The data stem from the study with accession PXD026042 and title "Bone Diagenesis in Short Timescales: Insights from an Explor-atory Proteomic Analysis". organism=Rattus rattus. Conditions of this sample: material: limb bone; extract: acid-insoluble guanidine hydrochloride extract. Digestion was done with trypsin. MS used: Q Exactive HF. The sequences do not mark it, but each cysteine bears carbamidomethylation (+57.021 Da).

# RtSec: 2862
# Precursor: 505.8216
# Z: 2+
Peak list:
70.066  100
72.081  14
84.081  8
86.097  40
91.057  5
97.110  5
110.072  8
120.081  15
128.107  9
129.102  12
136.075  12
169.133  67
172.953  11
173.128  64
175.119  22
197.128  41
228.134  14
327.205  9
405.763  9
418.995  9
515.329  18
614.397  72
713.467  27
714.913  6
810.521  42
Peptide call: SIPVVQVLR (confident)
PTMs: none; Molecular formula: C46H83N13O12; Calculated mass: 1009.6284 Da; Precursor mass error: +0.2 ppm; Cleavages seen: 5 of 8; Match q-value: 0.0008; Order taken from the database: S1-I2, Q6-L8
Annotation: y(1) = 175.119; y(4) = 515.329; y(5) = 614.397; y(6) = 713.467; y(7) = 810.521; y(7) 2+ = 405.763; a(2) = 173.128; internal-PV-CO = 169.133; internal-PV = 197.128; internal-VQ = 228.134; internal-VVQ = 327.205; imm(P) = 70.066; imm(V) = 72.081; imm(L/I) = 86.097